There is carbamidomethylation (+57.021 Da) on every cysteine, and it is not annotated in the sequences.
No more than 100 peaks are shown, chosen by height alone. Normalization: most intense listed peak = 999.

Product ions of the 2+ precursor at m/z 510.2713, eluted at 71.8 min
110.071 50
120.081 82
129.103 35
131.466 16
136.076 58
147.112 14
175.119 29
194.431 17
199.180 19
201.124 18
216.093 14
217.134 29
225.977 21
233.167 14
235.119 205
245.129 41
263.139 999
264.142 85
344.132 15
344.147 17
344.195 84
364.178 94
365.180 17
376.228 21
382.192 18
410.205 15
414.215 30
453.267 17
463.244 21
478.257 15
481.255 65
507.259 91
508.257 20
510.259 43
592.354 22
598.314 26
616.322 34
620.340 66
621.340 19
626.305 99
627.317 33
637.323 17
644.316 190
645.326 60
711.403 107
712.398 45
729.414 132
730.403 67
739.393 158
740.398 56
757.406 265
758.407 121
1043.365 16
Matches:
* HPFVYLPF	0.98
PTMs: none; Chemical formula: C54H70N10O10; Mass error: +0.4 ppm; Matched intensity: 77%; Precursor neutral mass: 1018.528 Da; Residues the ladder does not order: H1-P2, P7-F8
Fragment annotation: 263.139 (y2 +PF) | 376.228 (y3 +L) | 235.119 (b2 +HP) | 382.192 (b3 +F) | 481.255 (b4 +V) | 644.316 (b5 +Y) | 757.406 (b6 +L) | 245.129 (y2-H2O) | 364.178 (b3-H2O) | 463.244 (b4-H2O) | 626.305 (b5-H2O) | 739.393 (b6-H2O) | 616.322 (a5) | 344.195 (internal PFV) | 410.205 (internal FVY) | 507.259 (internal PFVY) | 620.340 (internal PFVYL) | 110.071 (immonium H) | 120.081 (immonium F) | 136.076 (immonium Y) | 264.142 (y2 isotope) | 365.180 (b3-H2O isotope) | 508.257 (internal PFVY isotope) | 621.340 (internal PFVYL isotope) | 740.398 (b6-H2O isotope) | 758.407 (b6 isotope)

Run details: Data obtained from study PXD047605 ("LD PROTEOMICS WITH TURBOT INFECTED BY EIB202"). This sample is of Scophthalmus maximus origin. Recorded for this sample: material: liver lipid droplets; time: 48 hours post-injection; treatment: PBS injection (control). enzyme=trypsin. Tandem mass spectra were obtained on Q Exactive HF by means of HCD fragmentation.